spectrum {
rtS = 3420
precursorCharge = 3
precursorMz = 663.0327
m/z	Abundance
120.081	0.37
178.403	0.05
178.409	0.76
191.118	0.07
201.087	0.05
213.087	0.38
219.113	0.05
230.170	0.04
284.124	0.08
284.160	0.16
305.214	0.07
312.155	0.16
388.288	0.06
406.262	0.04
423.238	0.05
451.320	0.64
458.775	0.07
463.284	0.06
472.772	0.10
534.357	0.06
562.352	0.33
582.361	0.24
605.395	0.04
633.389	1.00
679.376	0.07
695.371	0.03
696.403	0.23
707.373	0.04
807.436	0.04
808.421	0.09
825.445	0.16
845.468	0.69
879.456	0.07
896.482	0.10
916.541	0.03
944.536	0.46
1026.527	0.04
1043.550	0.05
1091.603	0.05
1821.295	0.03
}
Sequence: [+304.2071]-TGVAPDVFAENMK[+304.2071] (confidence 0.99)
Modifications: a TMTpro tag on the N-terminus and a TMTpro tag on K13
Chemical formula: C76[13C]14H145N17[15N]4O26S
Calculated mass: 1986.0741 Da
Error: +1.1 ppm
Bonds covered: 11 of 12
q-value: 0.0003
Protein's organism: Homo sapiens
Measured neutral mass: 1986.076 Da
Residues whose order the peaks leave open: P5-D6
Peak assignments: {"b4": 633.389, "b6": 845.468, "y1": 451.320, "b7": 944.536, "int. PD": 213.087, "imm(F)": 120.081, "b3": 562.352, "y2": 582.361, "y3": 696.403, "y4": 825.445, "int. PDV": 312.155, "y5": 896.482, "y4-NH3": 808.421, "int. APD": 284.124, "y5-NH3": 879.456, "y3-NH3": 679.376, "whole tag": 305.214, "int. FA-CO": 191.118, "a3": 534.357, "b2": 463.284, "b8": 1091.603, "int. AE": 201.087, "int. FA": 219.113, "y6": 1043.550, "b1": 406.262, "a4": 605.395, "y4-H2O": 807.436, "y6-NH3": 1026.527, "a7": 916.541}

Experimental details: The sample was prepared from Homo sapiens. Experimental condition: strain: HCT116; material: cell lysate; extract: soluble fraction after 48-58 °C heat gradient; multiplexed treatments: water control, O-acetyl-ADP-ribose, ADP-ribose, nicotinamide, NAD, AMP (1 mM each). enzyme=trypsin. Instrument used: Orbitrap Fusion Lumos. Fragmentation used: HCD.